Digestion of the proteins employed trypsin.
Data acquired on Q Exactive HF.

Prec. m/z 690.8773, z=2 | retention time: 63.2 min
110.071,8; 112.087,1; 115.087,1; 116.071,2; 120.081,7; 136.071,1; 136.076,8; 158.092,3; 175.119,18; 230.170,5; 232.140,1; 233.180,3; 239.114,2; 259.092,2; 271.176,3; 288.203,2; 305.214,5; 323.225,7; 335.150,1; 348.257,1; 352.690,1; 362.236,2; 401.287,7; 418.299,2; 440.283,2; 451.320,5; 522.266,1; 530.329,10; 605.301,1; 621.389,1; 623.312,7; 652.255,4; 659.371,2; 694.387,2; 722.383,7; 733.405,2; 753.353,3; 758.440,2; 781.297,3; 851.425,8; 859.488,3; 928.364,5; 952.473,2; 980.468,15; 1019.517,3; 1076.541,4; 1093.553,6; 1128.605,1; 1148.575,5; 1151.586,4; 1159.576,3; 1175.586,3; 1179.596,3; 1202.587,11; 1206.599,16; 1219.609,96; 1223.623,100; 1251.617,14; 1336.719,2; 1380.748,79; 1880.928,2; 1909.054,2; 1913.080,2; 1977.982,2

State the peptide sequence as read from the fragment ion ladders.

Precursor record: m/z 690.8773 | charge 2+ | neutral mass 1379.740 Da.

y series, C-terminal end first, starting from the mass of water plus a proton (19.018):
y1 175.119: +156.101 = R
y2 288.203: +113.084 = L/I
y3 401.287: +113.084 = L/I
y4 530.329: +129.042 = E
y5 659.371: +129.042 = E
y6 758.440: +99.069 = V
y7 859.488: +101.048 = T
y8 1019.517: +160.029 = C(+57.02)
Step from the final y ion to the whole peptide (MH+): 361.23 = G with the terminal +304.21

Starting from a proton (1.007), the b series reads from the N-terminus:
b1 362.236: +361.229 = G with the terminal +304.21
b2 522.266: +160.030 = C(+57.02)
b3 623.312: +101.046 = T
b4 722.383: +99.071 = V
b5 851.425: +129.042 = E
b6 980.468: +129.043 = E
b7 1093.553: +113.085 = L/I
Difference between MH+ less water and the last b ion: 269.18 = a gap that may be L/I + R (this step gives no order)

It matches (tmtpro)-GC(cam)TVEELLR, which is 1379.740 Da by calculation. The mass differences alone cannot distinguish L from I.

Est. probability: 0.99
Assignments: {"imm. R-NH3": 112.087, "y1-NH3": 158.092, "y1": 175.119, "y2-NH3": 271.176, "y2": 288.203, "tag ion": 305.214, "b1": 362.236, "y3": 401.287, "b2": 522.266, "y4": 530.329, "b3-H2O": 605.301, "b3": 623.312, "y5": 659.371, "a4": 694.387, "b4": 722.383, "y6": 758.440, "b5": 851.425, "y7": 859.488, "a6": 952.473, "b6": 980.468, "y8": 1019.517, "b7": 1093.553, "precursor": 1380.748}